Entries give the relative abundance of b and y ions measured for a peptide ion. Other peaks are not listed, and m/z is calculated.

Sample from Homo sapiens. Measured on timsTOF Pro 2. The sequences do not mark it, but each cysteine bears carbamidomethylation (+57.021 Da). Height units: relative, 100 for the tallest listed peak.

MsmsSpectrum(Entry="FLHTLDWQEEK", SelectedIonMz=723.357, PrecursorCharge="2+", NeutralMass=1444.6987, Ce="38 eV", productMz=[276.155, 398.219, 405.198, 499.266, 533.257, 612.350, 719.336, 727.377, 834.363, 913.457, 947.447, 1041.515, 1048.495, 1170.558, 1185.553, 1299.600], rel_int=[100, 54, 56, 67, 50, 49, 15, 72, 38, 71, 70, 60, 49, 53, 38, 58], ann=["y2", "b3", "y3", "b4", "y4", "b5", "y5", "b6", "y6", "b7", "y7", "b8", "y8", "b9", "y9", "b10"])

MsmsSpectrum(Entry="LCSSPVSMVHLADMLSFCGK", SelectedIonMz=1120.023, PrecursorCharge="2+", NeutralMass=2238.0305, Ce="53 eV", productMz=[361.154, 448.186, 511.233, 598.265, 711.349, 842.390, 1028.454, 1141.538, 1278.597], rel_int=[61, 68, 62, 100, 86, 37, 25, 29, 44], ann=["b3", "b4", "y4", "y5", "y6", "y7", "y9", "y10", "y11"])

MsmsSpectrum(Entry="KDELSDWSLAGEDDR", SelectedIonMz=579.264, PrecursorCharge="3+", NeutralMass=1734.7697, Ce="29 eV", productMz=[290.146, 373.172, 388.183, 486.256, 534.215, 573.277, 573.288, 591.237, 625.768, 662.274, 688.315, 775.358, 862.390, 874.394, 961.426, 1074.510, 1145.547], rel_int=[30, 25, 30, 36, 43, 21, 18, 66, 16, 100, 55, 19, 28, 38, 27, 20, 9], ann=["y2", "b3", "y7(2+)", "b4", "y4", "b10(2+)", "b5", "y5", "y11(2+)", "y6", "b6", "y7", "y8", "b7", "b8", "b9", "b10"])

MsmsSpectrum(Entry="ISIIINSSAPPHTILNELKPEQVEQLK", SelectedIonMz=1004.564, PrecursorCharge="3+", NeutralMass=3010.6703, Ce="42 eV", productMz=[314.207, 427.292, 517.298, 540.376, 549.811, 616.366, 654.418, 741.451, 828.483, 840.980, 873.468, 899.520, 970.520, 1021.586, 1057.086, 1092.605, 1098.615, 1136.121, 1179.637, 1236.658, 1293.200, 1349.742, 1433.290], rel_int=[61, 58, 36, 86, 41, 21, 26, 38, 19, 45, 19, 32, 49, 34, 100, 53, 32, 52, 16, 37, 19, 42, 43], ann=["b3", "b4", "y4", "b5", "y9(2+)", "y5", "b6", "b7", "b8", "y14(2+)", "y7", "b9", "y8", "b19(2+)", "y18(2+)", "y19(2+)", "y9", "y20(2+)", "y21(2+)", "y22(2+)", "y23(2+)", "y24(2+)", "b26(2+)"])

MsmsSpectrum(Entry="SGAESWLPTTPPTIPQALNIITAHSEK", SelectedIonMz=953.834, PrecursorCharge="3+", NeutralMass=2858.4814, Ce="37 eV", productMz=[345.140, 363.187, 432.173, 500.246, 571.283, 618.252, 672.331, 711.391, 731.336, 785.415, 818.457, 828.389, 898.499, 915.510, 929.436, 1012.542, 1030.484, 1065.084, 1121.626, 1125.626, 1325.637, 1421.775, 1438.721], rel_int=[37, 28, 40, 27, 32, 47, 23, 38, 51, 28, 53, 33, 38, 100, 43, 17, 51, 33, 34, 26, 46, 17, 35], ann=["b4", "y3", "b5", "y4", "y5", "b6", "y6", "y13(2+)", "b7", "y7", "y15(2+)", "b8", "y8", "y17(2+)", "b9", "y9", "b10", "y20(2+)", "y21(2+)", "y10", "b13", "y13", "b14"])

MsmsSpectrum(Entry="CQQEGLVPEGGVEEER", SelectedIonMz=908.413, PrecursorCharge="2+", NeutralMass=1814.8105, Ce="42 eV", productMz=[289.096, 417.155, 433.204, 546.198, 562.247, 603.219, 716.303, 718.337, 775.358, 815.372, 904.401, 912.424, 1001.453, 1041.467, 1100.522, 1213.606, 1270.627, 1399.670], rel_int=[77, 84, 68, 47, 60, 100, 89, 60, 69, 95, 69, 54, 49, 21, 84, 31, 64, 35], ann=["b2", "b3", "y3", "b4", "y4", "b5", "b6", "y6", "y7", "b7", "y8", "b8", "y9", "b9", "y10", "y11", "y12", "y13"])

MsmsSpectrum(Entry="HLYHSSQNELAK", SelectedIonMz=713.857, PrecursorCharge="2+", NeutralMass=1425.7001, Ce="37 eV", productMz=[331.234, 414.214, 460.277, 789.410, 853.395, 876.442, 1013.501, 1096.481, 1176.564, 1280.602, 1289.648], rel_int=[100, 29, 33, 35, 39, 41, 37, 30, 64, 17, 43], ann=["y3", "b3", "y4", "y7", "b7", "y8", "y9", "b9", "y10", "b11", "y11"])

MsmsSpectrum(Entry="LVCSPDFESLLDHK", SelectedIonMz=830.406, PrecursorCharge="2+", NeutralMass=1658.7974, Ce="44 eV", productMz=[284.172, 373.190, 399.199, 460.222, 512.283, 625.367, 672.302, 712.399, 841.441, 988.510, 1103.537, 1148.529, 1200.589, 1287.622, 1447.652], rel_int=[66, 44, 5, 24, 42, 49, 35, 53, 52, 46, 35, 18, 100, 37, 30], ann=["y2", "b3", "y3", "b4", "y4", "y5", "b6", "y6", "y7", "y8", "y9", "b10", "y10", "y11", "y12"])

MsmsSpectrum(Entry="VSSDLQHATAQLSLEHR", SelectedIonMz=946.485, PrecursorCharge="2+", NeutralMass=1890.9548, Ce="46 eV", productMz=[389.167, 641.337, 767.368, 838.405, 939.453, 953.516, 1054.564, 1125.601, 1262.660], rel_int=[43, 39, 30, 46, 22, 100, 16, 36, 12], ann=["b4", "y5", "b7", "b8", "b9", "y8", "y9", "y10", "y11"])